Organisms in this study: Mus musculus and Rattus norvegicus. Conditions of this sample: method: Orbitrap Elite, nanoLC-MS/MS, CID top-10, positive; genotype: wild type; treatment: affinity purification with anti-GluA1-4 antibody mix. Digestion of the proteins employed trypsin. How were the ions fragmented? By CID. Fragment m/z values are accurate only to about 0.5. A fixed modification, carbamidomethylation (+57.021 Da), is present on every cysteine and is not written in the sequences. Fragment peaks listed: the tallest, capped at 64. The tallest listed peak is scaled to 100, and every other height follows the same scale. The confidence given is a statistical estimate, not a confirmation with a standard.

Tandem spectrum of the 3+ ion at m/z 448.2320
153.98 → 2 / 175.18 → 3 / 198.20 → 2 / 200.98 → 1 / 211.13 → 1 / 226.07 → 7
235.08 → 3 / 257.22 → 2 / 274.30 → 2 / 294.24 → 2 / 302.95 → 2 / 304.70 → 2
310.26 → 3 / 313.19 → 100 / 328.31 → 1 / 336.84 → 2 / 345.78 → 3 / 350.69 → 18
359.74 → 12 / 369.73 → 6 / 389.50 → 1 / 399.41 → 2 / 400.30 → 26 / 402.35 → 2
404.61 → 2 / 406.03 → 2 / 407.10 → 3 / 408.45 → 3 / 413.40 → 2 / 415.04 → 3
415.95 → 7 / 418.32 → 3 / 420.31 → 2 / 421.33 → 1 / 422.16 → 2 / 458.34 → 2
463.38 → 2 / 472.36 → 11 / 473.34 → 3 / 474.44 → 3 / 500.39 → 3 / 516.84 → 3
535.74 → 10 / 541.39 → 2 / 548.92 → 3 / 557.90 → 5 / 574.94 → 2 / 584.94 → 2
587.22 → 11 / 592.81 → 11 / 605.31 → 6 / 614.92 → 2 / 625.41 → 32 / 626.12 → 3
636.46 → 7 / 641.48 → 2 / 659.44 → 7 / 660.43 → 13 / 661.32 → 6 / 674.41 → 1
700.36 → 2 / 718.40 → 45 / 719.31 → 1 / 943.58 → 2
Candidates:
1. GHPDPTLPQPQR	99%
Elemental formula: C58H91N19O18; Calculated mass: 1341.6789 Da; Intensity explained: 65%; Observed mass: 1341.674 Da; Order not fixed by the main ion series: G1-H2, P3-D4, P5-T6, P10-Q11
Fragment assignments: 175.18: y1; 313.19: y5++; 350.69: b7-H2O++; 359.74: b7++; 369.73: y6++; 400.30: y3; 407.10: b4; 408.45: b8++; 472.36: b9++; 574.94: y10++; 584.94: b11++; 587.22: b6-H2O; 605.31: b6; 625.41: y5; 718.40: b7; 719.31: b7 iso1